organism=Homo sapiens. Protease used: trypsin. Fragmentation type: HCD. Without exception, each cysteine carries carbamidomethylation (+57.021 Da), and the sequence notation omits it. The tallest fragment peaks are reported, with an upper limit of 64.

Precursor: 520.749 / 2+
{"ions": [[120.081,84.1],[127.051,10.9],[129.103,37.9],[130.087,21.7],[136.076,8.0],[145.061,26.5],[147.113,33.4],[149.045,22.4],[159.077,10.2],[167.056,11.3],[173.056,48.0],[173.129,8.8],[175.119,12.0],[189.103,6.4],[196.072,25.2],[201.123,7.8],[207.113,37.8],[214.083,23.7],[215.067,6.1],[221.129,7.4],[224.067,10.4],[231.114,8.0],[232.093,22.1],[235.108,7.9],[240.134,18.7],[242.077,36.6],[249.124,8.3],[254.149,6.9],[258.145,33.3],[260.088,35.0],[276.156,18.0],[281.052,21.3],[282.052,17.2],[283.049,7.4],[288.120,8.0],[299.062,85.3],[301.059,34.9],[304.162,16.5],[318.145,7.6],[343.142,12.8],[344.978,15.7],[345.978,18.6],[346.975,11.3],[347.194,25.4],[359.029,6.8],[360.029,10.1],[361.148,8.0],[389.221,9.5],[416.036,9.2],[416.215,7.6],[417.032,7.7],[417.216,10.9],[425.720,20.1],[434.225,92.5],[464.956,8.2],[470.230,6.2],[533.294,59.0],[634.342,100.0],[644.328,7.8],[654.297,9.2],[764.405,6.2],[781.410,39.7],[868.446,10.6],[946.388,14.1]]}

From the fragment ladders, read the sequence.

From precursor m/z 520.749 and charge 2+, the neutral mass comes to 1039.483 Da.

From a start of water plus a proton (19.018), the y ions read from the C-terminal end:
y1 147.113: +128.095 = K
y2 276.156: +129.043 = maybe E
y3 347.194: +71.038 = A
y4 434.225: +87.031 = S
y5 533.294: +99.069 = V
y6 634.342: +101.048 = T
y7 781.410: +147.068 = F
y8 868.446: +87.036 = S
MH+ exceeds the last y ion by 172.04, corresponding to possibly D + G (order not shown)

Series: b; read from: N-terminus; start: a proton (1.007):
b2 173.056: +172.049 = possibly D + G (order not shown)
b3 260.088: +87.032 = S

Combined: [172.049 Da]SFTVSA[129.043 Da]K. These steps give only the mass of each gap.

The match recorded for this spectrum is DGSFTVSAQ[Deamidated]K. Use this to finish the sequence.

The gap of 172.049 is DG, calculated 172.048.
The gap of 129.043 is Q[Deamidated], calculated 129.043.
The peptide's calculated mass is 1039.482 Da.

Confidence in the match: high
Fragment annotation: 634.342 is y6 | 434.225 is y4 | 120.081 is imm(F) | 533.294 is y5 | 173.056 is b2 | 781.410 is y7 | 129.103 is y1-H2O | 207.113 is int(SF-CO) | 242.077 is b3-H2O | 260.088 is b3 | 147.113 is y1 | 258.145 is y5-H2O++ | 145.061 is a2 | 347.194 is y3 | 232.093 is a3 | 130.087 is y1-NH3 | 425.720 is y8-H2O++ | 276.156 is y2 | 868.446 is y8 | 159.077 is int(SA) | 173.129 is int(TV-CO) | 249.124 is int(FT) | 231.114 is int(FT-H2O) | 288.120 is int(SAQ[Deamidated]) | 235.108 is int(SF) | 201.123 is int(TV) | 416.215 is y4-H2O | 221.129 is int(FT-CO)